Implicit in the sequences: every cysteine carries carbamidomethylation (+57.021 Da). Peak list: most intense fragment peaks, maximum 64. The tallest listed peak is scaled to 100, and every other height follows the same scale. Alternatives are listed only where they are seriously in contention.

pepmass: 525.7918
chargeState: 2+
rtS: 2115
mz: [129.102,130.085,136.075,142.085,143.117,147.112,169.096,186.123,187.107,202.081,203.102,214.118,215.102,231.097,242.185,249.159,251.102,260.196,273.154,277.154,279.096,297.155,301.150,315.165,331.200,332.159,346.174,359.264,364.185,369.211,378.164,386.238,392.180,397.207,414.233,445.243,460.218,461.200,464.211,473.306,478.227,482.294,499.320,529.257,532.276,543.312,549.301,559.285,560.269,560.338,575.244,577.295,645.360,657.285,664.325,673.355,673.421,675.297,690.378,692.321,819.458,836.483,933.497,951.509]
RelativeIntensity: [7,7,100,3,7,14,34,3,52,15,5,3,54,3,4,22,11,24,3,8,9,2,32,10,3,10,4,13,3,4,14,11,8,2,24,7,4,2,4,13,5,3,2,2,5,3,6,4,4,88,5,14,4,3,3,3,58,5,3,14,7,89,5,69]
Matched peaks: 147.112 y1, 260.196 y2, 359.264 y3, 473.306 y4, 560.338 y5, 673.421 y6, 836.483 y7, 951.509 y8, 215.102 b2, 378.164 b3, 692.321 b6, 129.102 y1-H2O, 130.085 y1-NH3, 242.185 y2-H2O, 543.312 y5-NH3, 819.458 y7-NH3, 933.497 y8-H2O, 560.269 b5-H2O, 675.297 b6-NH3, 187.107 a2, 664.325 a6, 186.123 int(NV-CO), 202.081 int(SN), 214.118 int(NV), 249.159 int(YL-CO), 251.102 int(DY-CO), 277.154 int(YL), 279.096 int(DY), 297.155 int(LSN-H2O), 301.150 int(SNV), 315.165 int(LSN), 346.174 int(YLS-H2O), 364.185 int(YLS), 392.180 int(DYL), 414.233 int(LSNV), 478.227 int(YLSN), 136.075 Imm-Y
Leading candidate: VDYLSNVLK
How sure: 99%
Lower-ranked matches: nothing close
Modifications: none; Formula: C48H79N11O15; Theoretical neutral mass: 1049.5757 Da; Precursor mass error: -6.3 ppm; Intensity explained: 84%; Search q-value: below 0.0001; From protein: ribonucleoside-diphosphate reductase (Fjoh_4066, A5FCJ5); Residues: 130-138; Precursor neutral mass: 1049.569 Da

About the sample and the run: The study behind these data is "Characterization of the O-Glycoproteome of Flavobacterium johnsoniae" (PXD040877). The material is from Flavobacterium johnsoniae UW101. Sample details: strain: UW101; material: soluble fraction; extract: SDS-PAGE gel bands, trypsin digest. The protein sample was treated with trypsin for digestion. What were the spectra measured on? Orbitrap Fusion Lumos.